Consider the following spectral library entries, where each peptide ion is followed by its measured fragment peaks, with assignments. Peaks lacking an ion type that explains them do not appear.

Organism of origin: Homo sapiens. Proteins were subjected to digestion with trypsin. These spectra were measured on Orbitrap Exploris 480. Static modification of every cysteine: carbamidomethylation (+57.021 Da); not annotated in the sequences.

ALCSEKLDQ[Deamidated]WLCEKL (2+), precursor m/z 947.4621
(102.06 0.622)[E immonium] (133.04 1.000)[C(cam) immonium] (157.13 0.676)[a2] (159.09 0.572)[W immonium]
(185.13 0.393)[b2] (260.20 0.906)[y2] (549.27 0.380)[y4] (662.36 0.309)[y5]
(802.40 0.333)[b7] (855.40 0.429)[y13(2+)] (917.44 0.454)[b8] (938.46 0.316)[parent-H2O(2+)]
(1046.50 0.444)[b9] (1205.59 0.463)[y9] (1232.58 0.305)[b10] (1333.67 0.280)[y10]
Conf.: strong, 95%

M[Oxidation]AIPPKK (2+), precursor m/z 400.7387
(129.10 0.640)[y1-H2O] (130.09 0.150)[y1-NH3] (147.11 0.363)[y1] (155.08 0.103)[b2-CH4SO]
(191.09 0.309)[a2] (219.08 0.374)[b2] (268.16 0.154)[b3-CH4SO] (275.21 0.057)[y2]
(304.17 0.111)[a3] (332.17 0.263)[b3] (368.74 0.184)[parent-CH4SO(2+)] (372.26 0.130)[y3]
(451.31 0.091)[y4-H2O] (469.31 1.000)[y4] (582.40 0.062)[y5]
Conf.: very strong, 99%

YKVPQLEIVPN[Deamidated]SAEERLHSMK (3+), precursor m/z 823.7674
(101.07 0.076)[Q immonium] (102.06 0.079)[E immonium] (110.07 0.144)[H immonium] (129.10 1.000)[y1-H2O]
(130.09 0.126)[y1-NH3] (136.08 0.127)[Y immonium] (147.11 0.213)[y1] (292.16 0.469)[b2]
(339.20 0.176)[internal PQL] (356.22 0.066)[b6-H2O(2+)] (365.18 0.065)[y3] (373.22 0.106)[b3-H2O]
(391.23 0.564)[b3] (468.24 0.271)[internal PQLE] (581.33 0.228)[internal PQLEI] (594.29 0.123)[y10(2+)]
(680.40 0.195)[internal PQLEIV] (691.33 0.067)[y12-H2O(2+)] (693.68 0.136)[y18(3+)] (700.33 0.411)[y12(2+)]
(806.40 0.095)[y14(2+)] (858.47 0.068)[b7] (927.47 0.110)[y16(2+)] (971.56 0.070)[b8]
(1031.02 0.064)[y18-H2O(2+)] (1031.51 0.070)[y18-NH3(2+)] (1040.03 0.299)[y18(2+)] (1187.57 0.169)[y10]
(1302.61 0.116)[y11] (1381.66 0.089)[y12-H2O] (1399.66 0.695)[y12]
Conf.: very strong, 99%